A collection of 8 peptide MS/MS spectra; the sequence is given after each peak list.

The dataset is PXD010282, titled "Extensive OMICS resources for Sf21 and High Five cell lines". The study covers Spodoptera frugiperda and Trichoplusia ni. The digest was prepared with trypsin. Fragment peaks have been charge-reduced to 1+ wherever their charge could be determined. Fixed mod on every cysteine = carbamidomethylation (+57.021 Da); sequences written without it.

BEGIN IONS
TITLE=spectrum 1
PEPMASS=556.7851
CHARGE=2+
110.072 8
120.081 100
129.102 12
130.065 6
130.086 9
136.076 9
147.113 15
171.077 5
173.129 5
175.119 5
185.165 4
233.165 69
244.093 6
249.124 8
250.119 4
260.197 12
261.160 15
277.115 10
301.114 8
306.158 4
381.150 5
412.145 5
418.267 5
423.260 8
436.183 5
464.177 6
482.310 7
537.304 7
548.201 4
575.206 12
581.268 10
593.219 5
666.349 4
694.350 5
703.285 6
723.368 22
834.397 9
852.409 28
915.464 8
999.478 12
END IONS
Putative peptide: LFEGENYLK
Estimated confidence: almost certain, 99%
Peak assignments: 120.081 (imm. F), 129.102 (y1-H2O), 130.086 (y1-NH3), 136.076 (imm. Y), 147.113 (y1), 233.165 (a2), 244.093 (internal EN), 260.197 (y2), 261.160 (b2), 301.114 (internal GEN), 423.260 (y3), 464.177 (internal GENY), 537.304 (y4), 666.349 (y5), 723.368 (y6), 834.397 (y7-H2O), 852.409 (y7), 999.478 (y8)

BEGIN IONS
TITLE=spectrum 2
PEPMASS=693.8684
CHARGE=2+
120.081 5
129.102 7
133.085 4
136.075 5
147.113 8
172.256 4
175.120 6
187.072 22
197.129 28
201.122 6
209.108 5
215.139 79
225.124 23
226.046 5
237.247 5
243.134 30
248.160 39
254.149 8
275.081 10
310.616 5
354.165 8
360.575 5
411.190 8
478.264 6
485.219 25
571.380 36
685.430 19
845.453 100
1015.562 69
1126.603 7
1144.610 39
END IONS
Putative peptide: ELEGICNPIITK
Estimated confidence: almost certain, 99%
Peak assignments: 129.102 (y1-H2O), 147.113 (y1), 187.072 (internal EG), 215.139 (a2), 225.124 (b2-H2O), 243.134 (b2), 248.160 (y2), 275.081 (internal CN), 354.165 (b3-H2O), 411.190 (b4-H2O), 485.219 (internal ICNP), 571.380 (y5), 685.430 (y6), 845.453 (y7), 1015.562 (y9), 1126.603 (y10-H2O), 1144.610 (y10)

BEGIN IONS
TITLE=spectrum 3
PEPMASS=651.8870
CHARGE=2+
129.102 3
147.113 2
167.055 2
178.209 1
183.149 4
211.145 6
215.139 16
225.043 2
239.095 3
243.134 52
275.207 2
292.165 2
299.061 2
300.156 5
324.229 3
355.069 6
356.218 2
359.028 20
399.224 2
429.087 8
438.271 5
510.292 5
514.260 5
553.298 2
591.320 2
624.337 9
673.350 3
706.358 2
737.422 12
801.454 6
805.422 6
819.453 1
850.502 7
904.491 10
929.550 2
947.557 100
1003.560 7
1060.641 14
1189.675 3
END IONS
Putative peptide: LEIPLLADYKK
Estimated confidence: almost certain, 99%
Peak assignments: 129.102 (y1-H2O), 147.113 (y1), 183.149 (internal IP-CO), 211.145 (internal IP), 215.139 (a2), 243.134 (b2), 275.207 (y2), 292.165 (internal YK), 300.156 (internal LAD), 324.229 (internal IPL), 356.218 (b3), 438.271 (y3), 510.292 (internal PLLAD), 553.298 (y4), 624.337 (y5), 737.422 (y6), 850.502 (y7), 929.550 (y8-H2O), 947.557 (y8), 1060.641 (y9), 1189.675 (y10)

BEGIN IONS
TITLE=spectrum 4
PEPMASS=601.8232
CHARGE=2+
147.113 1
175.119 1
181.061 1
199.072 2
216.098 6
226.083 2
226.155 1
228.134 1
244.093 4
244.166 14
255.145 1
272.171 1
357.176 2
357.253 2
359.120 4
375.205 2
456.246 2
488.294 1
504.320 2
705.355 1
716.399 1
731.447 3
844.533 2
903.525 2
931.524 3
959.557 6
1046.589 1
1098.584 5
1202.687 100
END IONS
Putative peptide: NEDLQVFIPK
Estimated confidence: almost certain, 99%
Peak assignments: 147.113 (y1), 216.098 (a2), 226.083 (b2-H2O), 226.155 (y2-H2O), 244.093 (b2), 244.166 (y2), 357.176 (internal DLQ), 357.253 (y3), 359.120 (b3), 375.205 (internal QVF), 456.246 (internal DLQV), 504.320 (y4), 731.447 (y6), 844.533 (y7), 959.557 (y8)

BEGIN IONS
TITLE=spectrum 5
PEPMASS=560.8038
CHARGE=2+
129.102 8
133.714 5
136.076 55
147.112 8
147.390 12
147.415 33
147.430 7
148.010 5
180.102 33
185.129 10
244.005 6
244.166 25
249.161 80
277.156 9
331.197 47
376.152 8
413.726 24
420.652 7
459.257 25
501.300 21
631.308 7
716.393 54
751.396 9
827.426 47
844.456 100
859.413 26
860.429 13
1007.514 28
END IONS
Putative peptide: LYQNTGISPK
Estimated confidence: almost certain, 99%
Peak assignments: 129.102 (y1-H2O), 136.076 (imm. Y), 147.112 (y1), 244.166 (y2), 249.161 (a2), 277.156 (b2), 331.197 (y3), 413.726 (y8-H2O^2+), 501.300 (y5), 716.393 (y7), 827.426 (y8-NH3), 844.456 (y8), 860.429 (b8-NH3), 1007.514 (y9)

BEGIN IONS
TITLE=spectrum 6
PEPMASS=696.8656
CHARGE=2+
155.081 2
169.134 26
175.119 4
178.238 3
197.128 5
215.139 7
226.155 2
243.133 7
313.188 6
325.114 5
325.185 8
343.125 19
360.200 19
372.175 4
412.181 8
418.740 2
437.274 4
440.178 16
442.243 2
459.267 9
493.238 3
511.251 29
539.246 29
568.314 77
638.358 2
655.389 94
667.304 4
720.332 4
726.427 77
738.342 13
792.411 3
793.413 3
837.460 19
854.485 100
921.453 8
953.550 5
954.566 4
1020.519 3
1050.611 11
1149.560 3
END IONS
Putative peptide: [-17.0265]-QSSGPVQAPVVGQR
Estimated confidence: almost certain, 99%
Peak assignments: 155.081 (internal GP), 169.134 (internal PV-CO), 175.119 (y1), 197.128 (internal PV), 325.114 (b4-H2O), 325.185 (internal PVQ), 343.125 (b4), 360.200 (y3), 412.181 (a5), 440.178 (b5), 442.243 (y4-NH3), 459.267 (y4), 511.251 (a6), 539.246 (b6), 638.358 (y6-NH3), 655.389 (y6), 667.304 (b7), 720.332 (b8-H2O), 726.427 (y7), 738.342 (b8), 837.460 (y8-NH3), 854.485 (y8), 953.550 (y9), 1050.611 (y10)

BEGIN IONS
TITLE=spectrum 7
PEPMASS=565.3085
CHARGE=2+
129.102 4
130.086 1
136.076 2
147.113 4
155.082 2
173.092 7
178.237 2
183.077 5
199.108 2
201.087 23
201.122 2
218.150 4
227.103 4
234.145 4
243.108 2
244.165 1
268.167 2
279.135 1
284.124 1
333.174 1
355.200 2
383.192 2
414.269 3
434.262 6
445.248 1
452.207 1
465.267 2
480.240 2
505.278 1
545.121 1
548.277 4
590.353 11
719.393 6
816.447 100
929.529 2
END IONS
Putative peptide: EALPEGVSISK
Estimated confidence: almost certain, 99%
Peak assignments: 129.102 (y1-H2O), 130.086 (y1-NH3), 147.113 (y1), 173.092 (a2), 183.077 (b2-H2O), 199.108 (internal PE-CO), 201.087 (b2), 201.122 (internal SI), 227.103 (internal PE), 234.145 (y2), 284.124 (internal PEG), 383.192 (internal PEGV), 434.262 (y4), 465.267 (y9^2+), 590.353 (y6), 719.393 (y7), 816.447 (y8), 929.529 (y9)

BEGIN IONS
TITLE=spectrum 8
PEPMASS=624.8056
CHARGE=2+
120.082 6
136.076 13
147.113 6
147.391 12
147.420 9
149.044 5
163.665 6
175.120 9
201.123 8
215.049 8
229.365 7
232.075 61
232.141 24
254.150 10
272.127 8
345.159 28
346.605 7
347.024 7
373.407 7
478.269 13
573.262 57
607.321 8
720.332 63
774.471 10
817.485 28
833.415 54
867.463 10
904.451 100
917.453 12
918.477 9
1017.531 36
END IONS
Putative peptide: ACIALFPEDGR
Estimated confidence: almost certain, 99%
Peak assignments: 120.082 (imm. F), 175.120 (y1), 232.075 (b2), 232.141 (y2), 345.159 (b3), 573.262 (y5), 720.332 (y6), 833.415 (y7), 904.451 (y8), 1017.531 (y9)